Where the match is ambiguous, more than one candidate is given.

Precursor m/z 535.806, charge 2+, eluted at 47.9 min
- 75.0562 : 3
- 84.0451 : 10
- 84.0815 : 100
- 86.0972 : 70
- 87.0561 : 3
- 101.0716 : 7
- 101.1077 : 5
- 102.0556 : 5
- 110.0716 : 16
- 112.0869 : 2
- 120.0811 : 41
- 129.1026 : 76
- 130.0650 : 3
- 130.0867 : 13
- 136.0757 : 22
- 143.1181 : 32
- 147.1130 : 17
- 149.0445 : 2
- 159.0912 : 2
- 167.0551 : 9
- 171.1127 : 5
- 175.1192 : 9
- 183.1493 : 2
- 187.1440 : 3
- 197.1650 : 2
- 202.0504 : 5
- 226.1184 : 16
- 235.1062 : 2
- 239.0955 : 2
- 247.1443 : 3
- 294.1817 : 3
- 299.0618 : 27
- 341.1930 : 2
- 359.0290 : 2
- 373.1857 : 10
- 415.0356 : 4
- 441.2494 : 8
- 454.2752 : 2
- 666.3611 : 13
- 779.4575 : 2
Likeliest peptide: KYLPQFFK
Confidence: 0.99
Bonds covered: 4 of 7
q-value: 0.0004
Neutral mass: 1069.597 Da
Matched peaks: 84.0815 immonium K-NH3; 129.1026 y1-H2O+; 86.0972 immonium L/I; 120.0811 immonium F; 136.0757 immonium Y; 147.1130 y1+; 666.3611 y5+; 130.0867 y1-NH3+; 84.0451 immonium Q-NH3; 373.1857 internal-PQF; 441.2494 y3+; 101.0716 immonium Q; 101.1077 a1+; 294.1817 y2+

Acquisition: Source organism: Arabidopsis thaliana. Sample details: strain: Col-0; material: roots; treatment: naphthyl acetic acid; dose: 5 µM; time: 3 days after treatment (17 days growth); medium: 0.3x Murashige and Skoog, 1% sucrose, liquid; extract: anti-GFP co-immunoprecipitation of crosslinked microsomes. Enzyme: trypsin. Acquisition was done on Q Exactive.